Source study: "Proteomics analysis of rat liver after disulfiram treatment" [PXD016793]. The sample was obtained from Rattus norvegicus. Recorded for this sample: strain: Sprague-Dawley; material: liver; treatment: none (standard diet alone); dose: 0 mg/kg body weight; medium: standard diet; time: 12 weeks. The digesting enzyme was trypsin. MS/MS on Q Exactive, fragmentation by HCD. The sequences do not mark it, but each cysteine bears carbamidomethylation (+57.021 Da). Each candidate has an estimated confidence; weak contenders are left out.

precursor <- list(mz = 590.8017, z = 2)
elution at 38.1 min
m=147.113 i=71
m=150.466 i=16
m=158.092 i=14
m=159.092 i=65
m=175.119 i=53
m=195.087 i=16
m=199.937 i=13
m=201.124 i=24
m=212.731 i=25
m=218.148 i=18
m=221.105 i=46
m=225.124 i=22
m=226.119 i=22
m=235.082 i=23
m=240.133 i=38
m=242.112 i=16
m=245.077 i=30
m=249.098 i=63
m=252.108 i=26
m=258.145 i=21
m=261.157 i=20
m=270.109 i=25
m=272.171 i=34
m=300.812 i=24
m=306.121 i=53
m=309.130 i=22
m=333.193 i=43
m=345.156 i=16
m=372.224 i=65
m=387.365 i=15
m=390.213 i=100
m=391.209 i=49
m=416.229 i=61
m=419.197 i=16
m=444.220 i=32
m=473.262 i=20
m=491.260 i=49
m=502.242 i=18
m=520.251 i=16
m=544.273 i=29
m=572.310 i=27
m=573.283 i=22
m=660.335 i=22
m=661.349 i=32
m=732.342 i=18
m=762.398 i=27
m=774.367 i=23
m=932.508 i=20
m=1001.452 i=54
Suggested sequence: [-17.0265]-QHGLTSTTPQK
Estimated confidence: 0.99
Elemental formula: C50H81N15O18
Mass error: +0.4 ppm
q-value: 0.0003
Protein match: FYVE, RhoGEF and PH domain-containing protein 4 (Fgd4, O88387)
Species: Rattus norvegicus
Ion assignments: 147.113 = y(1); 372.224 = y(3); 661.349 = y(6); 762.398 = y(7); 932.508 = y(9); 249.098 = b(2); 306.121 = b(3); 520.251 = b(5); 258.145 = y(2)-NH3; 502.242 = b(5)-H2O; 221.105 = a(2)